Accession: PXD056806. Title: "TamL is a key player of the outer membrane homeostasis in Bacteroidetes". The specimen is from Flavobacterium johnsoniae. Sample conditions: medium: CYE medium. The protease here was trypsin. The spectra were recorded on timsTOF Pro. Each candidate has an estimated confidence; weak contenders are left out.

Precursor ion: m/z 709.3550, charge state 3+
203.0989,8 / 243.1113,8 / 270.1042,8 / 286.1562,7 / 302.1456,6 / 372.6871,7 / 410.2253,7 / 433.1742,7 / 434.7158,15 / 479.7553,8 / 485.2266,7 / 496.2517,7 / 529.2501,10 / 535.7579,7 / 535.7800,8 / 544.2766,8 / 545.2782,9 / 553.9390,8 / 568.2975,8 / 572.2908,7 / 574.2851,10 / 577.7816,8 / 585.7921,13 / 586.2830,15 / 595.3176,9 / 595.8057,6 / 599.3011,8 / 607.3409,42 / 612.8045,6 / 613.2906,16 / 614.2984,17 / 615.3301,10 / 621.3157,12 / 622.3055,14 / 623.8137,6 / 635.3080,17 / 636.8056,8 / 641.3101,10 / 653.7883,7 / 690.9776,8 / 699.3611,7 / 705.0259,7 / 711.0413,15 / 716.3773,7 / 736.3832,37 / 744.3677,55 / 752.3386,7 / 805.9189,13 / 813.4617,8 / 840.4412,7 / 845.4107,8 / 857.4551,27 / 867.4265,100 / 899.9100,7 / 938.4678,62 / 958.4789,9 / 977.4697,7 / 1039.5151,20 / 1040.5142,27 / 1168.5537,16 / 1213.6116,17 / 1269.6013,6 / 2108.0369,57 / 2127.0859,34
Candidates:
* MKNQLEITETAMEFLAEK, probability 0.99
Mods: none
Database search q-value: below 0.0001
Measured neutral mass: 2125.043 Da
Residues whose order the peaks leave open: M1-L5, F14-K18
Peak annotations:
203.0989,8 unassigned / 243.1113,8 b2-NH3 / 270.1042,8 unassigned / 286.1562,7 unassigned / 302.1456,6 unassigned / 372.6871,7 b6²⁺ / 410.2253,7 unassigned / 433.1742,7 internal-ETAM / 434.7158,15 unassigned / 479.7553,8 b8²⁺ / 485.2266,7 b4-NH3 / 496.2517,7 unassigned / 529.2501,10 unassigned / 535.7579,7 b9-NH3²⁺ / 535.7800,8 unassigned / 544.2766,8 b9²⁺ / 545.2782,9 unassigned / 553.9390,8 unassigned / 568.2975,8 unassigned / 572.2908,7 unassigned / 574.2851,10 unassigned / 577.7816,8 unassigned / 585.7921,13 b10-H2O²⁺ / 586.2830,15 b10-NH3²⁺ / 595.3176,9 unassigned / 595.8057,6 unassigned / 599.3011,8 unassigned / 607.3409,42 y5 / 612.8045,6 unassigned / 613.2906,16 unassigned / 614.2984,17 unassigned / 615.3301,10 b5 / 621.3157,12 b11-H2O²⁺ / 622.3055,14 unassigned / 623.8137,6 unassigned / 635.3080,17 y11²⁺ / 636.8056,8 unassigned / 641.3101,10 unassigned / 653.7883,7 unassigned / 690.9776,8 unassigned / 699.3611,7 unassigned / 705.0259,7 unassigned / 711.0413,15 unassigned / 716.3773,7 a6 / 736.3832,37 y6 / 744.3677,55 b6 / 752.3386,7 unassigned / 805.9189,13 unassigned / 813.4617,8 unassigned / 840.4412,7 b7-NH3 / 845.4107,8 unassigned / 857.4551,27 b7 / 867.4265,100 y7 / 899.9100,7 unassigned / 938.4678,62 y8 / 958.4789,9 unassigned / 977.4697,7 unassigned / 1039.5151,20 y9 / 1040.5142,27 unassigned / 1168.5537,16 y10 / 1213.6116,17 unassigned / 1269.6013,6 y11 / 2108.0369,57 unassigned / 2127.0859,34 unassigned